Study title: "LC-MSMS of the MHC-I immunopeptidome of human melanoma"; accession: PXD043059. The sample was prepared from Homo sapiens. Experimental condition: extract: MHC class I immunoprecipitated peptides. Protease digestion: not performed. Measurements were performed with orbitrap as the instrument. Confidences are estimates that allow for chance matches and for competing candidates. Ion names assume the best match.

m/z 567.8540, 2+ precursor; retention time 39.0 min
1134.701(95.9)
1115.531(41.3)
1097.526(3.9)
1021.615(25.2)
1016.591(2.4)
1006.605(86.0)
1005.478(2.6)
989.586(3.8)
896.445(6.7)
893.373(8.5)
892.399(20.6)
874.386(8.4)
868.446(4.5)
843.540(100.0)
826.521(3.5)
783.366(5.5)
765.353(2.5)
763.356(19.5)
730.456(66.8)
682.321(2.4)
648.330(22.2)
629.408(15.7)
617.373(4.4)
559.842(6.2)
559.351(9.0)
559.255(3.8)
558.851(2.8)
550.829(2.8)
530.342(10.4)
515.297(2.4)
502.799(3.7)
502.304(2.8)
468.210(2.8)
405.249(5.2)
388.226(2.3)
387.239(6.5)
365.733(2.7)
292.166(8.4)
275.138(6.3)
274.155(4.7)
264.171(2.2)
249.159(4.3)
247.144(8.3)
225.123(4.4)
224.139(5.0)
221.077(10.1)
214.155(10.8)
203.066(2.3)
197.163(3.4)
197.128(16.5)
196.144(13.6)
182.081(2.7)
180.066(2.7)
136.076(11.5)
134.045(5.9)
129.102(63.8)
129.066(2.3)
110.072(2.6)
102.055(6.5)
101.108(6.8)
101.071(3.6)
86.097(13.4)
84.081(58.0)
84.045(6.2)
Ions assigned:
530.342,y_4
629.408,y_5
730.456,y_6
365.733,y_6++
843.540,y_7
1006.605,y_8
292.166,b_2
405.249,b_3
502.304,b_8++
826.521,y_7-NH3
989.586,y_8-NH3
274.155,b_2-H2O
275.138,b_2-NH3
387.239,b_3-H2O
388.226,b_3-NH3
101.108,a_1
264.171,a_2
558.851,precursor-H2O++
1134.701,precursor
84.081,Imm-K-NH3
86.097,Imm-L/I
136.076,Imm-Y
Putative peptide: KYLTVNKRL
Conf.: 99%
Also possible: none found
Calculated mass: 1133.6921 Da
Mass error: +1.2 ppm
Bond coverage: 6 of 8
Observed mass: 1133.693 Da
Order not shown by the fragments: N6-R8